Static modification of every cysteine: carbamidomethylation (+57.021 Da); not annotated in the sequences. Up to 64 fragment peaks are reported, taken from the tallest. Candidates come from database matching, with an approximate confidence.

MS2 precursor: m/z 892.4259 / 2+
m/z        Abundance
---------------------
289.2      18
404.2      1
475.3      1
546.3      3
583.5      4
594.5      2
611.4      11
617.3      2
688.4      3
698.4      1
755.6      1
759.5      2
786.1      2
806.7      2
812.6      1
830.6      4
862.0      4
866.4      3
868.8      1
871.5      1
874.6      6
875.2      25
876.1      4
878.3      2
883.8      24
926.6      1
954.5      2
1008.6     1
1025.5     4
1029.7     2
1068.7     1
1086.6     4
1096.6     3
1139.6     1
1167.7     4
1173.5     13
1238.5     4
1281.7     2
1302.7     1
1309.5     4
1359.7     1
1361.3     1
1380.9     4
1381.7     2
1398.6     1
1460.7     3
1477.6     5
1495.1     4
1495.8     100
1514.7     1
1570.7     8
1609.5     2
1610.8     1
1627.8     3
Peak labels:
mz,ion
289.2,y3
475.3,y5
546.3,y6
583.5,a7
611.4,b7
617.3,y7
688.4,y8
759.5,y9
786.1,y20++
830.6,y10
866.4,b11-NH3
883.8,parent-H2O++
1025.5,b13
1086.6,y14
1096.6,b14
1167.7,b15
1173.5,y15
1238.5,b16
1309.5,b17
1380.9,b18
1477.6,b19-H2O
1495.8,b19
1570.7,y20
Suggested sequence: GRGPGGESGGAAAAAAAADGGR
Assignment confidence: confident
Not ruled out: none close
Modified residues: none; Molecular formula: C69H114N28O28; Explained intensity: 73%; Bonds covered: 11 of 21; Stretches of unproven order: G1-R2, G3-E7, G9-A12, G20-R22

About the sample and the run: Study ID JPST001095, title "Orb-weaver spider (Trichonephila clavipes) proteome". Source organism: Trichonephila clavipes. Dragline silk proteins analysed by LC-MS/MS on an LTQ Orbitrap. The sample: material: dragline silk. Protease: trypsin. Data acquired on LTQ Orbitrap. Fragment tolerance: 0.5 m/z.